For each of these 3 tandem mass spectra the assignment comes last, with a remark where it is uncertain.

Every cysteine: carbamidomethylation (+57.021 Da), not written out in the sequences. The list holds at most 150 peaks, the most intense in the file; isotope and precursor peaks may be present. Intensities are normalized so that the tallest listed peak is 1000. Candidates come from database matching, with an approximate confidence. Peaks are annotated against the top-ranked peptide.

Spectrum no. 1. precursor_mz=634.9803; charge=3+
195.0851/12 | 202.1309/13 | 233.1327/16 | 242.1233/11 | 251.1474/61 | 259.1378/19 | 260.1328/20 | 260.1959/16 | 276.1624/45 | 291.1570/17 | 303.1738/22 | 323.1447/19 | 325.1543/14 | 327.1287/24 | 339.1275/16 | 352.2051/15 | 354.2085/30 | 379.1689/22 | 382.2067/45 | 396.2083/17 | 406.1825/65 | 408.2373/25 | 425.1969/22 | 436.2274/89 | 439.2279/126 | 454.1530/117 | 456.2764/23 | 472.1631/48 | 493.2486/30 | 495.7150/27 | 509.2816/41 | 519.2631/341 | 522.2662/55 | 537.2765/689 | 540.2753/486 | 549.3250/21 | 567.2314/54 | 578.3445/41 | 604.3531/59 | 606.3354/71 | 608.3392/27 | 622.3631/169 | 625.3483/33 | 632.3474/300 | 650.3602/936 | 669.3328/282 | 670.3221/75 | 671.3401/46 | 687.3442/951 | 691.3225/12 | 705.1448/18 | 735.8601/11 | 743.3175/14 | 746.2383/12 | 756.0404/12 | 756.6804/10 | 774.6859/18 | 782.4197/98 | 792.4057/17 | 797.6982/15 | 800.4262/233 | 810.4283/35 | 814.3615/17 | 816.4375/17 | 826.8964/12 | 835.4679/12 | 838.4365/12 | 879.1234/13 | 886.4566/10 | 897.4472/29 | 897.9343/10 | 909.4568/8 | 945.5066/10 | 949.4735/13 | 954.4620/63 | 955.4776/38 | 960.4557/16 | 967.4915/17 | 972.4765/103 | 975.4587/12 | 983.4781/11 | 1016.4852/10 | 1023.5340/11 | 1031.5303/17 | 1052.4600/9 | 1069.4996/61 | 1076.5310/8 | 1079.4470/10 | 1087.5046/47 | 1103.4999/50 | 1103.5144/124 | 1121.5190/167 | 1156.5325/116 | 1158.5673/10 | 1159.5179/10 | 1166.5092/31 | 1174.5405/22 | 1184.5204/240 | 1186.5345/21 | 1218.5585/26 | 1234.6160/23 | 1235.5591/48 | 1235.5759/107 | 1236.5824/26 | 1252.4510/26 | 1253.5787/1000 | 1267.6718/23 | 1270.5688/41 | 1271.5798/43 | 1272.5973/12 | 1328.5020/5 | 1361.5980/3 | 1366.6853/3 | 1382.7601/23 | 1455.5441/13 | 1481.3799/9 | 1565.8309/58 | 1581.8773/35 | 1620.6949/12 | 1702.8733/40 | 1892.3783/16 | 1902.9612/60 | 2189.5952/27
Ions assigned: nothing assigned
First choice: no peptide assigned

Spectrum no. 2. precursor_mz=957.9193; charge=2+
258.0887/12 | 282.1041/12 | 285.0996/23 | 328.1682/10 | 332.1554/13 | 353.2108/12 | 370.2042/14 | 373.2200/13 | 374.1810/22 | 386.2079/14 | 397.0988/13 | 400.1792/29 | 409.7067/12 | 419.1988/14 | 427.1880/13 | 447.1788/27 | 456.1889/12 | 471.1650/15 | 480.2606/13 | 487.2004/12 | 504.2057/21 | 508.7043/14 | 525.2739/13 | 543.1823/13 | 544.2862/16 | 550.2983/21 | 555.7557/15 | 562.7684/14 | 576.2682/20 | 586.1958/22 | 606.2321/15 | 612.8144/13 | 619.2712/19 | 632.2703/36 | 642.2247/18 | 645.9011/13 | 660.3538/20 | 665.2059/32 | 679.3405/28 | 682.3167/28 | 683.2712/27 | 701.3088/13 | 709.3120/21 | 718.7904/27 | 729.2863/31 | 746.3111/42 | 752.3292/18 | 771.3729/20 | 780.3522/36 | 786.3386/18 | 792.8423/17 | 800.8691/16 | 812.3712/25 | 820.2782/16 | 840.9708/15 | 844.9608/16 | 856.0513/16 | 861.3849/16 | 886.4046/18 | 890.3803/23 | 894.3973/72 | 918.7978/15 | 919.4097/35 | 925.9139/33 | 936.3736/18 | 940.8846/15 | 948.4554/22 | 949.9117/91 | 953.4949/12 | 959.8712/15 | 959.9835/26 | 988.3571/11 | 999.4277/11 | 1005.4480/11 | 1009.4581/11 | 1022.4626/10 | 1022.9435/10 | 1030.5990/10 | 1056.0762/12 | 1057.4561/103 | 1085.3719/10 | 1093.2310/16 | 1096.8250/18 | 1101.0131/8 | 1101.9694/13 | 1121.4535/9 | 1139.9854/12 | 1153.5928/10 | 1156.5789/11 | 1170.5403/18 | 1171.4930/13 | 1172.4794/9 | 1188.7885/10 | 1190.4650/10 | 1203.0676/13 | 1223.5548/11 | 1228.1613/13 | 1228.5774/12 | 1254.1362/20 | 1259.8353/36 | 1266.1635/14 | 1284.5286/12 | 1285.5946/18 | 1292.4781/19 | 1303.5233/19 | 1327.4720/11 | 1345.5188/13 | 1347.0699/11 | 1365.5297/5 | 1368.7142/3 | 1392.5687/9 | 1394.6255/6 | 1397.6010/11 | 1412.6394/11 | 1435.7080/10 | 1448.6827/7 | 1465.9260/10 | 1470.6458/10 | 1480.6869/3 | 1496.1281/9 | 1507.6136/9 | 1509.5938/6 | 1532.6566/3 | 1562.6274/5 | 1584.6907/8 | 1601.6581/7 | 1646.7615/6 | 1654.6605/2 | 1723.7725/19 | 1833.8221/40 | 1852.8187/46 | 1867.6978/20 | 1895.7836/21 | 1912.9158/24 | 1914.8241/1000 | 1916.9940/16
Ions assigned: nothing assigned
First choice: unassigned

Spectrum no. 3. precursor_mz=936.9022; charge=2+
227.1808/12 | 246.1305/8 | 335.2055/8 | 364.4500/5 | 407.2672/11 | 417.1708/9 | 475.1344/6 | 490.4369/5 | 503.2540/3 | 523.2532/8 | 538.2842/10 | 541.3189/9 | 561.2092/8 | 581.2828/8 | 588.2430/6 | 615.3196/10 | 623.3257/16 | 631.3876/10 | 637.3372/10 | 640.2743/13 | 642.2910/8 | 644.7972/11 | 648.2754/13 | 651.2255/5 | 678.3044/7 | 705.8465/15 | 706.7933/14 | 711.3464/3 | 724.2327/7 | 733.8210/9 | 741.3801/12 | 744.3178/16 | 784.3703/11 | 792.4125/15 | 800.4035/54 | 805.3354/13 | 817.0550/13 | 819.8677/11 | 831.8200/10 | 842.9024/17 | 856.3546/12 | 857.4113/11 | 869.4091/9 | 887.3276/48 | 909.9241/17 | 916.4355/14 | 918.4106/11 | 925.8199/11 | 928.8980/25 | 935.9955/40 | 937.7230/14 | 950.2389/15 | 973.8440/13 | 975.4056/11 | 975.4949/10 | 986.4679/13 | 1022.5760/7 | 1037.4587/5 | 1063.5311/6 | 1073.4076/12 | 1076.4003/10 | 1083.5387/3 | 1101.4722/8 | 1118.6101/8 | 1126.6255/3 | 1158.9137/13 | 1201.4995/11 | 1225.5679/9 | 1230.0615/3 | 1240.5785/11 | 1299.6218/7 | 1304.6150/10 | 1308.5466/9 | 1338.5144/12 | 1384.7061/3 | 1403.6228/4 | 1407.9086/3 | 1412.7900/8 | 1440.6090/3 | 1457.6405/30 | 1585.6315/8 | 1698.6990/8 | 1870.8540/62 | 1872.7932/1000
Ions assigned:
  1872.7932 precursor
  800.4035 y7
  887.3276 b6
  986.4679 y9
  1073.4076 b8
  637.3372 y6
  417.1708 b3
  523.2532 y5-NH3
  1698.6990 b14
First choice: WTEWFDADYPNPGPR with a sodium ion in place of a proton (+21.982 Da) (unlocalised)
Assignment confidence: 35%

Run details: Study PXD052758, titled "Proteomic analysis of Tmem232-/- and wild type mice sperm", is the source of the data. The sample comes from Mus musculus. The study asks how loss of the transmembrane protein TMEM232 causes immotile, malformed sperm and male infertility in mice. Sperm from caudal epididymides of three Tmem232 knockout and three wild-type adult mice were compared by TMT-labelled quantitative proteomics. Protease used: trypsin. For these measurements the instrument was timsTOF Pro. Peaks come from MaxQuant's processed lists, in which most multiply charged fragments are given as 1+.